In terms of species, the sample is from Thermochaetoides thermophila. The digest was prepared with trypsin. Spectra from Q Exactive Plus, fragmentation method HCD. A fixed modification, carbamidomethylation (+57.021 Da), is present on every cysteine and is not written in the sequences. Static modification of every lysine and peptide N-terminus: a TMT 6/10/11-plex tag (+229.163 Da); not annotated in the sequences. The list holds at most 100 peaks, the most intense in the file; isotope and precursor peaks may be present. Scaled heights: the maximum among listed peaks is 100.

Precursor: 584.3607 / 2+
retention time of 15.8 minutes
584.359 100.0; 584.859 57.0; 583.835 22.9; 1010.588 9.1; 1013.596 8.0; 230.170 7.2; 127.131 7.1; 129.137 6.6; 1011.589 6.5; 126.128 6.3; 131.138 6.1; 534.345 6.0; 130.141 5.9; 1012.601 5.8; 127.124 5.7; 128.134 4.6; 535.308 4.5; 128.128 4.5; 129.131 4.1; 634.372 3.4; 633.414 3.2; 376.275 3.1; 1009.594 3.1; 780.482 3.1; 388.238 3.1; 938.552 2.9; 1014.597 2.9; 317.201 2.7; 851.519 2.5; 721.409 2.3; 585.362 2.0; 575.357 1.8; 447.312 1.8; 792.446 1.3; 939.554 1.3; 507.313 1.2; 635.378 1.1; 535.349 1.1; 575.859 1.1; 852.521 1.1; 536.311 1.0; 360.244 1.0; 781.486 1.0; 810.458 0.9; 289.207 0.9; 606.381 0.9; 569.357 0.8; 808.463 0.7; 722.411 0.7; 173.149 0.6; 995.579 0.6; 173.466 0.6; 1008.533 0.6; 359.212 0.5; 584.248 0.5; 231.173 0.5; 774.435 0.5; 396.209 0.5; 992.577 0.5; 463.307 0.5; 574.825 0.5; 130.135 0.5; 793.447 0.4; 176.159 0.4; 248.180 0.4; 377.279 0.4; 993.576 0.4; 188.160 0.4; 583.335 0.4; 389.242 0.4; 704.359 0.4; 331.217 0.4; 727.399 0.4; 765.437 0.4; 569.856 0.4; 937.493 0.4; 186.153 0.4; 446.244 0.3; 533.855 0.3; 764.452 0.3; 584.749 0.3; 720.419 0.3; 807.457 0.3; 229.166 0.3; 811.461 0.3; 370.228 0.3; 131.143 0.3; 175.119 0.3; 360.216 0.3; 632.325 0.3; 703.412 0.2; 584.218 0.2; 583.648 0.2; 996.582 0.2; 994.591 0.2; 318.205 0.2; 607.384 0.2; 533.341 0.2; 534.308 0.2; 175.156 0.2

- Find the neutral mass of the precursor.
  The expression (m/z − 1.00728) × 2 evaluates to 1166.707 Da.

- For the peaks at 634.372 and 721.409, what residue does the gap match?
  With a residue mass of 87.032, serine (S) matches the gap of 87.037.

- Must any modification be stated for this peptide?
  No modifications to list.

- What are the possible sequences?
  SAFVSAK
Est. probability: 0.99
Not ruled out: none in contention

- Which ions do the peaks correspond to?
  126.13 [reporter ion], 127.12 [reporter ion], 127.13 [reporter ion], 128.13 [reporter ion], 128.13 [reporter ion], 129.13 [reporter ion], 129.14 [reporter ion], 130.14 [reporter ion], 130.14 [reporter ion], 131.14 [reporter ion], 131.14 [reporter ion], 230.17 [whole tag], 231.17 [whole tag M+1], 289.21 [a1], 317.20 [b1], 318.21 [b1 M+1], 360.24 [a2], 370.23 [b2-H2O], 376.28 [y1], 377.28 [y1 M+1], 388.24 [b2], 389.24 [b2 M+1], 447.31 [y2], 507.31 [a3], 534.35 [y3], 535.31 [b3], 535.35 [y3 M+1], 536.31 [b3 M+1], 575.36 [p-H2O++], 575.86 [p-H2O++ M+1], 584.36 [p++], 584.86 [p++ M+1], 585.36 [p++ M+2], 606.38 [a4], 607.38 [a4 M+1], 633.41 [y4], 634.37 [b4], 635.38 [b4 M+1], 721.41 [b5], 722.41 [b5 M+1], 764.45 [a6], 774.44 [b6-H2O], 780.48 [y5], 781.49 [y5 M+1], 792.45 [b6], 793.45 [b6 M+1], 851.52 [y6], 852.52 [y6 M+1]

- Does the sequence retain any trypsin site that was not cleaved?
  No missed sites.

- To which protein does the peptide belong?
  Mitochondrial import inner membrane translocase subunit tim23 (CTHT_0024480, G0S5E1, Chaetomium thermophilum), residues 224 to 230.

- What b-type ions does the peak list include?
  b1, b2, b3, b4, b5 and b6.